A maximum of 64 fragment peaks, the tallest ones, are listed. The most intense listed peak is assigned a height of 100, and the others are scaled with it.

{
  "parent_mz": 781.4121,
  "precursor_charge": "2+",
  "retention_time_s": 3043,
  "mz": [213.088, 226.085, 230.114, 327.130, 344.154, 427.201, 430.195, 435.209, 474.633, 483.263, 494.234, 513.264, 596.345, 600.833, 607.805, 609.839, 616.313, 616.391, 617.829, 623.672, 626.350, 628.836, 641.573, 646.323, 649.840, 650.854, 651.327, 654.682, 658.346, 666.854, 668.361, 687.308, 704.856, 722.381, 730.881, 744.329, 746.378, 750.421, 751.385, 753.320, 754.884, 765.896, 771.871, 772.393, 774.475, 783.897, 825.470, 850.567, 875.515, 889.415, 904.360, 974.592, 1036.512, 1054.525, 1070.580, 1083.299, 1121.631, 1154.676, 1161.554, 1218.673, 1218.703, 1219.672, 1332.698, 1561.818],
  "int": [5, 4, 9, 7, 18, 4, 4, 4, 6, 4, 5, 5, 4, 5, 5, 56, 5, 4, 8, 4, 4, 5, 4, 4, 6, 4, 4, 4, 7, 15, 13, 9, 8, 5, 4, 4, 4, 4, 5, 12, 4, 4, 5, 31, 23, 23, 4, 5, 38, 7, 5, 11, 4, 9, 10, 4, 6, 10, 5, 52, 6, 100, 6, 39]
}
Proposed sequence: TQNPM(ox)VTGTSVLGLK (almost certain)
Modified residues: oxidation on M5 | Formula: C66H116N18O23S | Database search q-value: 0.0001 | Species: Bos taurus | Stretches of unproven order: G8-T9, S10-K15
Fragment matches: b2-NH3 213.088, b2 230.114, b3-NH3 327.130, b3 344.154, y12-H2O++ 600.833, y12++ 609.839, y6 616.391, y13-NH3++ 658.346, y13++ 666.854, b6 687.308, y14-NH3++ 722.381, y14++ 730.881, parent-H2O++ 772.393, y8 774.475, y9 875.515, y10 974.592, y11 1121.631, y12-CH4SO 1154.676, y12 1218.673, y13 1332.698, parent 1561.818

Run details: The sample under study is from Bos taurus. Sample conditions: strain: Holstein (donor dams); material: pooled embryos; setting: developed in vivo; time: blastocyst. The peptides come from proteins digested with trypsin. Spectra from timsTOF Pro.